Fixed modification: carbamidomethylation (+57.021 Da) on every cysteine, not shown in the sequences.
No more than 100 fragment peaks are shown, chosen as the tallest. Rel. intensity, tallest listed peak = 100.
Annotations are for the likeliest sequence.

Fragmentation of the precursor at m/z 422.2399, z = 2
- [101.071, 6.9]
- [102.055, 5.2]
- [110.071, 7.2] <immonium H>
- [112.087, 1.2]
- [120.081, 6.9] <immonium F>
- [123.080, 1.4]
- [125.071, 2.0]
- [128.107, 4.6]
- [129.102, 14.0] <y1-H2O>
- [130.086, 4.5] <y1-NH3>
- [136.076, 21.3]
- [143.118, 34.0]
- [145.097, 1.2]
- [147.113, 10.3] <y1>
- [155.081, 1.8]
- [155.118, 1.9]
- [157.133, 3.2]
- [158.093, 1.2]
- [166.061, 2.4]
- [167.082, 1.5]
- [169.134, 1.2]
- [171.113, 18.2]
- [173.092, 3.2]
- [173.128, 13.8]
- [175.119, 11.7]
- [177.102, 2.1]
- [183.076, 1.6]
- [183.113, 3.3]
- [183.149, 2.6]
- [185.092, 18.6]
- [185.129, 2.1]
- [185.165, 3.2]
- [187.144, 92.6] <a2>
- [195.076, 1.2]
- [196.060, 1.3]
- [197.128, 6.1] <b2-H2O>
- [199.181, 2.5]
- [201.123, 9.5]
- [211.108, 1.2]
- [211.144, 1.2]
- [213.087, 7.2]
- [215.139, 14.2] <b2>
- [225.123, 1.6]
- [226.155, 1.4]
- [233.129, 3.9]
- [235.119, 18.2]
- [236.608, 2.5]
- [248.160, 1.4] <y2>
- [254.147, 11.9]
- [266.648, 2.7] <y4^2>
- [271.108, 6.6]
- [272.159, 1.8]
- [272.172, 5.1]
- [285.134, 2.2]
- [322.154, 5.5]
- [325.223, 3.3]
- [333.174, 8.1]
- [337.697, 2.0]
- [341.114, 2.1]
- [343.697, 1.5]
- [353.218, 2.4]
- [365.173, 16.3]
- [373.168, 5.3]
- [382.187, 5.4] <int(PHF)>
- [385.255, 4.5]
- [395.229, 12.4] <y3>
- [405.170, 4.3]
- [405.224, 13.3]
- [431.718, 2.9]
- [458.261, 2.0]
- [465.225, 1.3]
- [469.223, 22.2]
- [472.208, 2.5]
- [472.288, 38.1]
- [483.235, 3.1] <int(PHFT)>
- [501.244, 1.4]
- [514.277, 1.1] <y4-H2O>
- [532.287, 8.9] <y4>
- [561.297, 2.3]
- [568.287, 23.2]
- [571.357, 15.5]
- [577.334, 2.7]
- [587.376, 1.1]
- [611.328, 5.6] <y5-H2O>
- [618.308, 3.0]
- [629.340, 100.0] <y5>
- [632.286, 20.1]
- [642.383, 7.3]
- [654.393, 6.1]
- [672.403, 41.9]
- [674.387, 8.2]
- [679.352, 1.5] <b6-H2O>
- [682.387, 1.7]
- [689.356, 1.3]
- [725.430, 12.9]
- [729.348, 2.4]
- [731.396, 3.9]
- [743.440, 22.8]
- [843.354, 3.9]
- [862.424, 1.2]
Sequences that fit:
1. TLPHFTK (95%)
Mods: none | Monoisotopic mass: 842.4650 Da | Precursor error: +0.2 ppm | Intensity explained: 34% | Bonds covered: 5 of 6 | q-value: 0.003 | Residues the ladder does not order: T1-L2

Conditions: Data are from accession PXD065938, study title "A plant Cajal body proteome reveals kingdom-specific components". The sample was sourced from Nicotiana benthamiana. Sample details: material: leaf nuclear fractions and isolated Cajal bodies; extract: fluorescence-activated sorted nuclei and particles, crosslink reversed; method: label-free, Orbitrap Exploris 480, top20 HCD; pooled peak list. Cleavage enzyme: trypsin. The peak lists were processed by MaxQuant, which moves fragments of known charge to their 1+ m/z.